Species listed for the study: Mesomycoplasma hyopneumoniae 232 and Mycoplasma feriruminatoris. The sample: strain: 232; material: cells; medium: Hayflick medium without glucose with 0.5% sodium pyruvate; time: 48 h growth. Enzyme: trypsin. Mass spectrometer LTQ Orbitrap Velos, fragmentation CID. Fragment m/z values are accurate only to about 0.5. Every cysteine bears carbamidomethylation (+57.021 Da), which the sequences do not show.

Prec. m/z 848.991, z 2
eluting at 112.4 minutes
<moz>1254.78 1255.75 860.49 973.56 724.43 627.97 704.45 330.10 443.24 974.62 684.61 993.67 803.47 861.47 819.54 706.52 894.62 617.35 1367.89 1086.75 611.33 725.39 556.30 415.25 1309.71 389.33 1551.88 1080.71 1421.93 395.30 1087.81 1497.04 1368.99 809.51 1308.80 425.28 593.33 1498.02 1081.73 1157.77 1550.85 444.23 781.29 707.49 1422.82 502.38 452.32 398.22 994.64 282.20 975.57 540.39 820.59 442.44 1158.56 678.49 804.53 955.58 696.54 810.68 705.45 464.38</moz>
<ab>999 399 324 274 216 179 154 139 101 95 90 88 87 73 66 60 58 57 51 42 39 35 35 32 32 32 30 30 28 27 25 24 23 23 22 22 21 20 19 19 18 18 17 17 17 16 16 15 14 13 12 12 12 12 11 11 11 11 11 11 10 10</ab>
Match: SLEIPAILGVSDILEK
Match probability: 99%
Other contenders: none
Modifications: none | Elemental formula: C77H133N17O25 | Calculated mass: 1695.9659 Da | From protein: Phosphoenolpyruvate-protein phosphotransferase (ptsI, Q600I5) | Residues: 198-213 | Species: Mesomycoplasma hyopneumoniae
Fragment annotation:
m/z 330.10: b(3)
m/z 389.33: y(3)
m/z 415.25: a(4)
m/z 425.28: b(4)-H2O
m/z 443.24: b(4)
m/z 444.23: b(4) M+1
m/z 502.38: y(4)
m/z 593.33: b(6)-H2O
m/z 611.33: b(6)
m/z 617.35: y(5)
m/z 627.97: y(12)++
m/z 684.61: y(13)++
m/z 704.45: y(6)
m/z 705.45: y(6) M+1
m/z 706.52: b(7)-H2O
m/z 707.49: b(7)-H2O M+1
m/z 724.43: b(7)
m/z 725.39: b(7) M+1
m/z 803.47: y(7)
m/z 804.53: y(7) M+1
m/z 809.51: a(8)
m/z 819.54: b(8)-H2O
m/z 820.59: b(8)-H2O M+1
m/z 860.49: y(8)
m/z 861.47: y(8) M+1
m/z 894.62: b(9)
m/z 955.58: y(9)-H2O
m/z 973.56: y(9)
m/z 974.62: y(9) M+1
m/z 993.67: b(10)
m/z 994.64: b(10) M+1
m/z 1080.71: b(11)
m/z 1081.73: b(11) M+1
m/z 1086.75: y(10)
m/z 1087.81: y(10) M+1
m/z 1254.78: y(12)
m/z 1255.75: y(12) M+1
m/z 1308.80: b(13)
m/z 1367.89: y(13)
m/z 1368.99: y(13) M+1
m/z 1421.93: b(14)
m/z 1422.82: b(14) M+1
m/z 1550.85: b(15)